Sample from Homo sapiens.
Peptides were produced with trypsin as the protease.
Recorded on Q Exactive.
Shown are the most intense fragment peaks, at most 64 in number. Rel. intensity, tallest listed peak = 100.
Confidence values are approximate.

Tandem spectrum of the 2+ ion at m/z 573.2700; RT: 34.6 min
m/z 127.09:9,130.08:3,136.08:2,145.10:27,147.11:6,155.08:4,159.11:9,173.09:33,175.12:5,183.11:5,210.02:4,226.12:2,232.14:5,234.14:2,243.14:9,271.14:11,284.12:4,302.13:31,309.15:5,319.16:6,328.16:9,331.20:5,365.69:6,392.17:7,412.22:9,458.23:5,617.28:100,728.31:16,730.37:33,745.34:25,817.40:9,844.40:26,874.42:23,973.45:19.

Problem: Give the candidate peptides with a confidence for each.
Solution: TAEVQPQC[Carbamidomethyl]GR
Match probability: 99%

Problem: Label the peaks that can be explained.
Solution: 617.28 = y5, 173.09 = b2, 302.13 = b3, 145.10 = a2, 844.40 = y7, 745.34 = y6, 973.45 = y8, 728.31 = y6-NH3, 392.17 = y3, 232.14 = y2, 175.12 = y1, 309.15 = y5^2, 284.12 = b3-H2O, 155.08 = b2-H2O, 226.12 = internal QP

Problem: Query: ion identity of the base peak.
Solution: That's y5 at m/z 617.28, in other words the last 5 residues (PQCGR), charge 1+.